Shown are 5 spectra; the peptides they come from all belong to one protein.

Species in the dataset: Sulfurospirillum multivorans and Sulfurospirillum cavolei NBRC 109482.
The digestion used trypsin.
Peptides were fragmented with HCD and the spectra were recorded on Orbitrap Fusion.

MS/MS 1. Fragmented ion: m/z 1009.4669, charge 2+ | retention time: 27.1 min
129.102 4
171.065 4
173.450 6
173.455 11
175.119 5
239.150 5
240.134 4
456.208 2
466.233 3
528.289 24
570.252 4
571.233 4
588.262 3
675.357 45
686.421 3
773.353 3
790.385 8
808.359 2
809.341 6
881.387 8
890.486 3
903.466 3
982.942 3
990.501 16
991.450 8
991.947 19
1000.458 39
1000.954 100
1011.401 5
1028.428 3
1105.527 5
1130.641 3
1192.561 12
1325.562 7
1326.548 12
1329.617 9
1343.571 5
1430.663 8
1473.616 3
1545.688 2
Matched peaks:
  175.119 y1
  528.289 y4
  675.357 y5
  790.385 y6
  903.466 y7
  990.501 y8
  1105.527 y9
  1192.561 y10
  1329.617 y11
  1430.663 y12
  1545.688 y13
  773.353 y13++
  881.387 y15++
  588.262 b5
  1028.428 b9
  1343.571 b12
  239.150 b2-H2O
  240.134 b2-NH3
  456.208 b4-NH3
  570.252 b5-H2O
  571.233 b5-NH3
  808.359 b7-H2O
  809.341 b7-NH3
  1011.401 b9-NH3
  1325.562 b12-H2O
  1326.548 b12-NH3
  1473.616 b13-NH3
  1000.458 precursor-H2O++
  1000.954 precursor-NH3++
Peptide candidates:
1) QKTDDTHSDSIDFPQQR (prob. 0.99)

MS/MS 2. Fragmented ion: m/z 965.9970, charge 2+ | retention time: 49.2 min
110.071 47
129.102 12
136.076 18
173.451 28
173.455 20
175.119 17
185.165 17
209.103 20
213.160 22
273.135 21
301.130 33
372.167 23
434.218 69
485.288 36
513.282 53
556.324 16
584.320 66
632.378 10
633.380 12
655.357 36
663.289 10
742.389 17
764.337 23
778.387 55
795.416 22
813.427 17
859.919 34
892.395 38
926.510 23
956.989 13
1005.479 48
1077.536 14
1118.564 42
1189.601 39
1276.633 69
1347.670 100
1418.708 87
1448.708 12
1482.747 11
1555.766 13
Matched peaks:
  175.119 y1
  434.218 y4
  663.289 y6
  764.337 y7
  892.395 y8
  1005.479 y9
  1118.564 y10
  1189.601 y11
  1276.633 y12
  1347.670 y13
  1418.708 y14
  1555.766 y15
  778.387 y15++
  859.919 y16++
  213.160 b2
  513.282 b4
  584.320 b5
  655.357 b6
  742.389 b7
  813.427 b8
  926.510 b9
  795.416 b8-H2O
  185.165 a2
  485.288 a4
  556.324 a5
  956.989 precursor-H2O++
  209.103 int. HA
  273.135 int. YH-CO
  301.130 int. YH
  372.167 int. YHA
  110.071 immonium H
  136.076 immonium Y
Peptide candidates:
1) VIYHAASALLQTNDGMAR (prob. 0.99)

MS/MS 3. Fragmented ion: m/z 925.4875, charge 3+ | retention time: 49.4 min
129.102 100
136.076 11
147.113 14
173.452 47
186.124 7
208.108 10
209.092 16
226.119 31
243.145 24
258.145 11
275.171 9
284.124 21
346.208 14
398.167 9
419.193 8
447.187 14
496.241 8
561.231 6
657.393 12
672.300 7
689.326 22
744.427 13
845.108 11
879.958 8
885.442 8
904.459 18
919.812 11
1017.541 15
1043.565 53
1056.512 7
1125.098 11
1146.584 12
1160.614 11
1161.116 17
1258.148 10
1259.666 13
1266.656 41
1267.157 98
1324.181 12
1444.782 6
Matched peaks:
  147.113 y1
  275.171 y2
  346.208 y3
  657.393 y6
  744.427 y7
  904.459 y8
  1017.541 y9
  1146.584 y10
  1259.666 y11
  1444.782 y13
  1043.565 y19++
  1125.098 y20++
  1160.614 y21++
  1266.656 y23++
  243.145 b2
  689.326 b6
  129.102 y1-H2O
  258.145 y2-NH3
  1258.148 y23-NH3++
  226.119 b2-NH3
  672.300 b6-NH3
  919.812 precursor-NH3+++
  186.124 int. GK
  284.124 int. PDA
  398.167 int. NPDA
  447.187 int. PDAY
  136.076 immonium Y
  1161.116 y21++ M+1
  1267.157 y23++ M+1
Peptide candidates:
1) KNPDAYPLTTQTGKLEIC[+57.0215]SPTLAQK (prob. 0.99)

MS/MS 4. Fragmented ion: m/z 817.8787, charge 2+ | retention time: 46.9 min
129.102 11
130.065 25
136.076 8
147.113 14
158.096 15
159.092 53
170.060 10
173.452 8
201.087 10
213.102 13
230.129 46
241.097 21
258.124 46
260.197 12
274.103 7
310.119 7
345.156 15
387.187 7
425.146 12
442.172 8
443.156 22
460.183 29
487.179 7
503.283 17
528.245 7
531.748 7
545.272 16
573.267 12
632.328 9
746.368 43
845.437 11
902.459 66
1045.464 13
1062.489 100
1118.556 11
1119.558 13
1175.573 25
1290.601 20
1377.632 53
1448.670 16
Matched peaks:
  147.113 y1
  260.197 y2
  503.283 y4
  632.328 y5
  746.368 y6
  845.437 y7
  902.459 y8
  1062.489 y9
  531.748 y9++
  1175.573 y10
  1290.601 y11
  1377.632 y12
  1448.670 y13
  258.124 b2
  345.156 b3
  460.183 b4
  573.267 b5
  129.102 y1-H2O
  1045.464 y9-NH3
  442.172 b4-H2O
  230.129 a2
  545.272 a5
  274.103 int. ASD
  387.187 int. ASDI
  487.179 int. NENE
  159.092 immonium W
Peptide candidates:
1) WASDIC[+57.0215]GVNENEIK (prob. 0.99)

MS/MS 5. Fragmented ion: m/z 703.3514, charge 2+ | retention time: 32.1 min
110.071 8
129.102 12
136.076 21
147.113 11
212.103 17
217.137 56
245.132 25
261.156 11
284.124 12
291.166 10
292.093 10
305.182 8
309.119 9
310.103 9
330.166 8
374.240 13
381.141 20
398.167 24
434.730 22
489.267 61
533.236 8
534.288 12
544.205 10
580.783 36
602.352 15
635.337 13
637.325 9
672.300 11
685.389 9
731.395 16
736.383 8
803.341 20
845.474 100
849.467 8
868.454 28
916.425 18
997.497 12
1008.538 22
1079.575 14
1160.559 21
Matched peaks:
  147.113 y1
  305.182 y3
  534.288 y5
  635.337 y6
  845.474 y8
  1008.538 y9
  1079.575 y10
  212.103 b2
  398.167 b4
  129.102 y1-H2O
  731.395 y7-NH3
  637.325 y12-H2O++
  309.119 b3-H2O
  310.103 b3-NH3
  381.141 b4-NH3
  544.205 b5-NH3
  284.124 int. PDA
  136.076 immonium Y
Peptide candidates:
1) NPDAYPLTTQTGK (prob. 0.99)
Apparently also in the isolation window: MIYEHEIPTGSK (2+), giving b2 245.132, y3 291.166, y5 489.267, y6 602.352, b6 803.341, y8 868.454, b7 916.425, y9 997.497, y10 1160.559

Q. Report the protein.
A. Molybdopterin oxidoreductase, chain A (SMUL_0274, A0AA86AIZ4, Sulfurospirillum multivorans).

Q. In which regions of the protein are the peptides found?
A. QKTDDTHSDSIDFPQQR (84-100), WASDICGVNENEIK (358-371), VIYHAASALLQTNDGMAR (495-512), KNPDAYPLTTQTGKLEICSPTLAQK (683-707), NPDAYPLTTQTGK (684-696).

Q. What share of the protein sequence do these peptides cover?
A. Coverage: 74 of 881 residues, 8%.